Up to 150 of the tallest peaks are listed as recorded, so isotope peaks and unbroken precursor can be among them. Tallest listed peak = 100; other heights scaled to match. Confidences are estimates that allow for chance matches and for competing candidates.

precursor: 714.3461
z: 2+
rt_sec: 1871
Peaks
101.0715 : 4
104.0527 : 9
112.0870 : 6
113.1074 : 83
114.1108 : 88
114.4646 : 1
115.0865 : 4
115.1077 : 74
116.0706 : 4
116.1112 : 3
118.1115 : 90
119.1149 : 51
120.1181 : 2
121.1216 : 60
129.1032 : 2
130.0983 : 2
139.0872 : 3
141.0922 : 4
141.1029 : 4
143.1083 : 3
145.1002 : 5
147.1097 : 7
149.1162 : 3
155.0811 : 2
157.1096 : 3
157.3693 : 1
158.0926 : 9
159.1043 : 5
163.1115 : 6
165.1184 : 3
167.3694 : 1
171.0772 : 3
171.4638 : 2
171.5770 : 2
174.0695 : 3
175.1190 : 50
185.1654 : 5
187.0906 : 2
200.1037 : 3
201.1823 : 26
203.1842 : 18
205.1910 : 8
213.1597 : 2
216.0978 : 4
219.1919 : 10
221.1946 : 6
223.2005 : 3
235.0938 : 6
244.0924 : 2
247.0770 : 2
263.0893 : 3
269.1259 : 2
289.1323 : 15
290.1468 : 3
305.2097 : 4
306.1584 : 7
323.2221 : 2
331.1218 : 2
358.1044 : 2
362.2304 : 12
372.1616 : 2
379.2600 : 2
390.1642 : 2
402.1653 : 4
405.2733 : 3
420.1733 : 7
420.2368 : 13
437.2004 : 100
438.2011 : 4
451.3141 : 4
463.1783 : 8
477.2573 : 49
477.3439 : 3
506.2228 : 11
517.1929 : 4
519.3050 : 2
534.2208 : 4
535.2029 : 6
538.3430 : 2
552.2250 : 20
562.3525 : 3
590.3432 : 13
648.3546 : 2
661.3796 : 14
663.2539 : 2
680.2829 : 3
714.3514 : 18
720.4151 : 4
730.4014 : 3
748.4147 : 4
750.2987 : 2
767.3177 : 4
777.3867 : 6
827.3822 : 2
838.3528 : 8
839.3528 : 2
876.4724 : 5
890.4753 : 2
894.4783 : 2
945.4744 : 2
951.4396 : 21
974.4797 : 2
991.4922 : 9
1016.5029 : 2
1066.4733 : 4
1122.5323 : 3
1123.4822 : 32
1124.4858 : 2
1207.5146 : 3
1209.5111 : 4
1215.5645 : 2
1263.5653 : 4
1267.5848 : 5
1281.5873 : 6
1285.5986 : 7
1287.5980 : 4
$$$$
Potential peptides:
1. (+304.21)-GDIASQN(+0.98)MMR, 99%
Modifications: an iTRAQ 8-plex tag on the N-terminus and deamidation on N7 | Elemental formula: C50[13C]7H98N17[15N]O20S2 | Precursor mass error: -5.2 ppm | Explained intensity: 74% | Cleavages seen: 9 of 9 | Precursor neutral mass: 1426.678 Da
Assignments: 101.0715 (immonium Q), 104.0527 (immonium M), 112.0870 (immonium R-NH3), 113.1074 (reporter ion), 114.1108 (reporter ion), 115.1077 (reporter ion), 116.1112 (reporter ion), 118.1115 (reporter ion), 119.1149 (reporter ion), 120.1181 (reporter ion), 121.1216 (reporter ion), 157.1096 (y1-H2O+), 158.0926 (y1-NH3+), 175.1190 (y1+), 216.0978 (SQ internal), 235.0938 (MM-CO internal), 244.0924 (QN(+0.98) internal), 263.0893 (MM internal), 289.1323 (y2-NH3+), 305.2097 (cleaved tag), 306.1584 (y2+), 331.1218 (SQN(+0.98) internal), 362.2304 (b1+), 420.1733 (y3-NH3+), 437.2004 (y3+), 438.2011 (y3+ iso1), 477.2573 (b2+), 535.2029 (y4-NH3+), 552.2250 (y4+), 562.3525 (a3+), 590.3432 (b3+), 661.3796 (b4+), 663.2539 (y5-NH3+), 680.2829 (y5+), 714.3514 (parent++), 720.4151 (a5+), 730.4014 (b5-H2O+), 748.4147 (b5+), 750.2987 (y6-NH3+), 767.3177 (y6+), 838.3528 (y7+), 839.3528 (y7+ iso1), 876.4724 (b6+), 951.4396 (y8+), 974.4797 (b7-NH3+), 991.4922 (b7+), 1066.4733 (y9+), 1122.5323 (b8+)

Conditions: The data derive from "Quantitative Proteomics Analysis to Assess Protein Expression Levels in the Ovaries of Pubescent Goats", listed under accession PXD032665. organism=Capra hircus. The digestion used trypsin. Measurements were performed with Q Exactive HF as the instrument.